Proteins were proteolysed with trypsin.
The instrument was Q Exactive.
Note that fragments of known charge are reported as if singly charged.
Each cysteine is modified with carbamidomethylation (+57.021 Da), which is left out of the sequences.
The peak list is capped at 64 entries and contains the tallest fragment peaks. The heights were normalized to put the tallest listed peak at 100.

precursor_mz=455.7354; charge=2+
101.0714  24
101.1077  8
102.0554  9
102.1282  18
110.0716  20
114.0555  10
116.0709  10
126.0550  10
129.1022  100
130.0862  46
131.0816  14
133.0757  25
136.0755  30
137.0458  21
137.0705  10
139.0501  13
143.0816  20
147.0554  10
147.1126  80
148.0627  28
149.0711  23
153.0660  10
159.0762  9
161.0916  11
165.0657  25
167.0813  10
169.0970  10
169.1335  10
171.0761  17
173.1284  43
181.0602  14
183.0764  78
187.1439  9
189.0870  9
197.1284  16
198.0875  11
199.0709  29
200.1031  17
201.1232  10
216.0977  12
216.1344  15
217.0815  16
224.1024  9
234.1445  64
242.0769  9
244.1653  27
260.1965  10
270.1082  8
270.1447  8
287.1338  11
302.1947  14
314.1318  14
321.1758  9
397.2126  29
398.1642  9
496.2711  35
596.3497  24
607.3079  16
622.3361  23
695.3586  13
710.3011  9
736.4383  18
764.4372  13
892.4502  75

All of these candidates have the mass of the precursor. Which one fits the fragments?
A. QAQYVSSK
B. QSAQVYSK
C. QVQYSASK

Chosen: B (QSAQVYSK).

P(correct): 0.99
Peak identities: 101.0714: a1, 101.1077: K immonium, 129.1022: y1-H2O, 130.0862: y1-NH3, 136.0755: Y immonium, 147.1126: y1, 198.0875: b2-H2O, 199.0709: b2-NH3, 216.0977: b2, 216.1344: y2-H2O, 234.1445: y2, 270.1082: b3-NH3, 287.1338: b3, 397.2126: y3, 398.1642: b4-NH3, 496.2711: y4, 607.3079: y5-NH3, 695.3586: y6